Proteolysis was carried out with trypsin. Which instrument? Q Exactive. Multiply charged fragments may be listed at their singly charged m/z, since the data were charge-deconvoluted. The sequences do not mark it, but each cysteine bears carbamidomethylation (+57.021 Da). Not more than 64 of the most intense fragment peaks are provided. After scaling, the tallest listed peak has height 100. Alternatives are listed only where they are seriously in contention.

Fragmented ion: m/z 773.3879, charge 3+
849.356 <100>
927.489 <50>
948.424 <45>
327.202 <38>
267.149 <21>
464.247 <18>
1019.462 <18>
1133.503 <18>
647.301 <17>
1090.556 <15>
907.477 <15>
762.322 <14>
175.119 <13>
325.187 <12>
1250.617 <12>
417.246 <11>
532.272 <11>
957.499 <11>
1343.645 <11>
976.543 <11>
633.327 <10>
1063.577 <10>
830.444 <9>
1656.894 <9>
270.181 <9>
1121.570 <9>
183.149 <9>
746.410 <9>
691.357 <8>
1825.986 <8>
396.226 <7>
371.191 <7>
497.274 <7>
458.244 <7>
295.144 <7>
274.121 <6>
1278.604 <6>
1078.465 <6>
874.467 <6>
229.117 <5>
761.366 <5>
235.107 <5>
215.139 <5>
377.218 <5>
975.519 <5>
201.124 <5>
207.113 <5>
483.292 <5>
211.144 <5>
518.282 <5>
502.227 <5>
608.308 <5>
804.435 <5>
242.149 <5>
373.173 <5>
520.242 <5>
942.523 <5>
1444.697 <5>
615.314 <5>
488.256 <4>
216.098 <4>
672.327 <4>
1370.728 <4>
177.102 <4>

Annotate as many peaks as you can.
y1 +R	175.119
y3 +IE	417.246
y4 +D	532.272
y5 +D	647.301
y6 +D	762.322
y7 +S	849.356
y8 +V	948.424
y9 +A	1019.462
y10 +N	1133.503
y12 +PL	1343.645
y12++	672.327
y13 +T	1444.697
b2 +FS	235.107
b5 +GLD	520.242
b6 +L	633.327
b7 +L	746.410
b8 +Q	874.467
b9 +T	975.519
b13	1370.728
b3-H2O	274.121
b5-H2O	502.227
b6-H2O	615.314
b9-H2O	957.499
a2	207.113
int. PL-CO	183.149
int. LD-CO	201.124
int. PL	211.144
int. LD	229.117
int. LQ	242.149
int. PLN	325.187
int. SGLD	373.173
int. PLNA	396.226

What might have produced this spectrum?
1. FSGLDLLQTPLNAVSDDDIER [0.99]

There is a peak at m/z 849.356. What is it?
The signal at m/z 849.356 is annotated y7: the last 7 residues (SDDDIER), charge 1+.

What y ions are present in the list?
y1, y3, y4, y5, y6, y7, y8, y9, y10, y12 and y13.

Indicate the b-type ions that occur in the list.
b2, b5, b6, b7, b8, b9 and b13.

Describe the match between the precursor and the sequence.
From the calculated m/z, 773.3885, an error of -0.8 ppm follows.